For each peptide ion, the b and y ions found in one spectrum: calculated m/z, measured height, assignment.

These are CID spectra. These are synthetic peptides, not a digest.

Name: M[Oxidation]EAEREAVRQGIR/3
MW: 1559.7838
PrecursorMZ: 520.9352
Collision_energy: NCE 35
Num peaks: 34
173.116 1 y_3 2+
175.119 25 y_1
237.145 1 y_4 2+
277.085 7 b_2
288.203 2 y_2
315.196 4 y_5 2+
345.224 9 y_3
348.122 6 b_3
364.730 6 y_6 2+
417.177 5 b_7 2+
464.770 10 y_8 2+
466.711 9 b_8 2+
473.283 34 y_4
477.165 8 b_4
542.820 33 y_9 2+
544.761 17 b_9 2+
607.342 3 y_10 2+
608.791 3 b_10 2+
629.384 3 y_5
633.266 5 b_5
637.301 17 b_11 2+
642.860 10 y_11 2+
693.843 100 b_12 2+
707.381 1 y_12 2+
728.453 1 y_6
762.309 41 b_6
799.490 1 y_7
833.346 3 b_7
928.532 1 y_8
932.414 3 b_8
1084.633 1 y_9
1088.515 1 b_9
1213.676 1 y_10
1216.574 1 b_10

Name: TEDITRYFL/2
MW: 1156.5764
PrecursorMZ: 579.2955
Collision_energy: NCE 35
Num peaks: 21
231.098 27 b_2
279.170 23 y_2
346.124 28 b_3
350.195 1 y_5 2+
358.682 1 b_6 2+
406.737 1 y_6 2+
440.214 10 b_7 2+
442.234 11 y_3
459.209 15 b_4
464.250 1 y_7 2+
513.748 100 b_8 2+
528.772 1 y_8 2+
560.256 5 b_5
598.335 17 y_4
699.382 57 y_5
716.357 30 b_6
812.466 17 y_6
879.421 49 b_7
927.493 74 y_7
1026.489 29 b_8
1056.536 1 y_8

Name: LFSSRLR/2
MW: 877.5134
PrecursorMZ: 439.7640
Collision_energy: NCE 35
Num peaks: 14
175.119 60 y_1
261.160 45 b_2
266.172 13 y_4 2+
288.203 31 y_2
296.166 3 b_5 2+
309.688 36 y_5 2+
348.192 20 b_3
383.222 75 y_6 2+
444.304 2 y_3
531.336 21 y_4
591.325 51 b_5
618.368 100 y_5
704.409 58 b_6
765.437 17 y_6

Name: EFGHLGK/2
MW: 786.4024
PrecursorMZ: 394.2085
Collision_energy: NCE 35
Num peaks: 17
147.113 12 y_1
204.134 48 y_2
227.642 17 y_4 2+
236.103 1 b_4 2+
256.153 14 y_5 2+
277.118 25 b_2
292.645 6 b_5 2+
317.218 71 y_3
321.156 3 b_6 2+
329.687 49 y_6 2+
334.140 9 b_3
454.277 25 y_4
471.199 12 b_4
511.299 100 y_5
584.283 16 b_5
641.304 32 b_6
658.367 7 y_6

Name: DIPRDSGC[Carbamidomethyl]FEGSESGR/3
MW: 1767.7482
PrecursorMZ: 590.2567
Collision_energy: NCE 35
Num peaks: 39
175.119 3 y_1
229.118 7 b_2
232.140 2 y_2
268.127 1 y_5 2+
296.638 2 y_6 2+
299.153 1 b_5 2+
319.172 10 y_3
326.171 1 b_3
361.159 3 y_7 2+
371.180 1 b_7 2+
434.693 8 y_8 2+
448.215 9 y_4
451.195 6 b_8 2+
482.272 2 b_4
514.709 71 y_9 2+
524.729 18 b_9 2+
535.247 15 y_5
543.219 8 y_10 2+
592.269 1 y_6
597.299 2 b_5
617.761 7 b_11 2+
644.249 2 y_12 2+
661.278 11 b_12 2+
684.331 3 b_6
721.311 14 y_7
722.299 6 y_13 2+
725.799 9 b_13 2+
741.353 3 b_7
769.315 7 b_14 2+
770.826 100 y_14 2+
797.826 4 b_15 2+
827.368 1 y_15 2+
868.380 7 y_8
901.383 8 b_8
1028.410 1 y_9
1048.452 3 b_9
1085.432 1 y_10
1177.494 1 b_10
1234.516 1 b_11

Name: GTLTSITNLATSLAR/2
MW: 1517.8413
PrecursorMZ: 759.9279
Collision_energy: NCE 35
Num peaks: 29
246.156 7 y_2
272.160 1 b_3
359.240 11 y_3
373.208 7 b_4
423.246 1 y_8 2+
446.272 33 y_4
460.240 4 b_5
530.311 1 y_10 2+
547.320 48 y_5
573.324 11 b_6
618.357 49 y_6
624.351 9 y_12 2+
674.372 6 b_7
680.893 9 y_13 2+
731.417 18 y_14 2+
731.441 18 y_7
788.415 3 b_8
845.484 38 y_8
901.499 13 b_9
946.532 100 y_9
972.536 13 b_10
1059.616 25 y_10
1073.584 11 b_11
1146.648 27 y_11
1160.616 3 b_12
1247.695 9 y_12
1273.700 5 b_13
1344.737 4 b_14
1360.779 1 y_13

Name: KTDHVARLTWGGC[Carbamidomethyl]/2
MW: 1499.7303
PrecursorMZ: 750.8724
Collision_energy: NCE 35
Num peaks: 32
230.150 1 b_2
236.070 5 y_2
293.091 12 y_3
345.177 25 b_3
425.205 2 y_7 2+
461.267 3 b_8 2+
479.171 30 y_4
482.236 12 b_4
510.258 2 y_9 2+
511.791 4 b_9 2+
578.788 18 y_10 2+
580.218 11 y_5
581.304 33 b_5
604.830 62 b_10 2+
633.341 19 b_11 2+
636.301 14 y_11 2+
652.341 22 b_6
661.852 38 b_12 2+
686.825 28 y_12 2+
693.302 12 y_6
808.442 17 b_7
849.404 27 y_7
920.441 100 y_8
921.526 61 b_8
1019.509 45 y_9
1022.574 25 b_9
1156.568 86 y_10
1208.653 10 b_10
1265.675 3 b_11
1271.595 16 y_11
1322.696 7 b_12
1372.643 10 y_12

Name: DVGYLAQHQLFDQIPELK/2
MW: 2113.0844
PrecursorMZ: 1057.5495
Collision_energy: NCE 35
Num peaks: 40
389.239 2 y_3
435.187 5 b_4
486.292 94 y_4
548.271 5 b_5
563.288 2 b_10 2+
599.376 10 y_5
619.309 6 b_6
636.822 2 b_11 2+
684.370 3 y_11 2+
694.336 2 b_12 2+
727.435 30 y_6
747.367 5 b_7
748.399 3 y_12 2+
758.365 3 b_13 2+
814.907 5 b_14 2+
840.459 18 y_14 2+
842.462 19 y_7
863.433 1 b_15 2+
884.426 17 b_8
927.955 5 b_16 2+
950.502 28 y_16 2+
984.497 8 b_17 2+
989.530 23 y_8
1000.036 44 y_17 2+
1012.485 21 b_9
1102.614 22 y_9
1125.569 24 b_10
1230.673 13 y_10
1272.637 21 b_11
1367.732 38 y_11
1387.664 47 b_12
1495.790 13 y_12
1515.723 20 b_13
1566.828 15 y_13
1628.807 100 b_14
1679.911 3 y_14
1725.859 1 b_15
1842.975 1 y_15
1854.902 6 b_16
1967.986 1 b_17